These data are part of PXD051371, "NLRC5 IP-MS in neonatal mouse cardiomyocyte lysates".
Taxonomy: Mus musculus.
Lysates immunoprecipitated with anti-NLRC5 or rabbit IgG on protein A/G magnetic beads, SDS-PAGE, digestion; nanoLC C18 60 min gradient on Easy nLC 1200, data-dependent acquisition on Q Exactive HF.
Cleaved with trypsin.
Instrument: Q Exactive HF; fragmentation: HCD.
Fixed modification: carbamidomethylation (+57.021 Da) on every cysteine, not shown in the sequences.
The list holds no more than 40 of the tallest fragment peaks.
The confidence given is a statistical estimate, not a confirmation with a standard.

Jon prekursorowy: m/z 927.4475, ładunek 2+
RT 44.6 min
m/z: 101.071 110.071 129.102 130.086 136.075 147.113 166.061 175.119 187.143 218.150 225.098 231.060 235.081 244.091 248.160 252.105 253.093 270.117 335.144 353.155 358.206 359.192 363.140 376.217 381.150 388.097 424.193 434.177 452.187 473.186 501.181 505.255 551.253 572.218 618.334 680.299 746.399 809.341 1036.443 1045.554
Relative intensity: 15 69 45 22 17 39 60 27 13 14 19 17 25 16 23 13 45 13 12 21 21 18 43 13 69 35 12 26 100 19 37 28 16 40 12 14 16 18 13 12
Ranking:
- (fo)-HSQAVEELADQLEQTK 85%
Calculated monoisotopic mass: 1852.8803 Da | Error: +0.1 ppm | Share of listed intensity explained: 74% | Bond coverage: 12 of 15 | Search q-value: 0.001 | Species: Mus musculus
Explained peaks:
imm(Q)	101.071
imm(H)	110.071
y1-18	129.102
y1-17	130.086
y1	147.113
b1	166.061
a2	225.098
b2-18	235.081
int DQ	244.091
y2	248.160
b2	253.093
a3	353.155
y3-18	358.206
y3-17	359.192
b3-18	363.140
y3	376.217
b3	381.150
a4	424.193
b4-18	434.177
b4	452.187
y4	505.255
b5	551.253
b6	680.299
y6	746.399
b7	809.341
y9	1045.554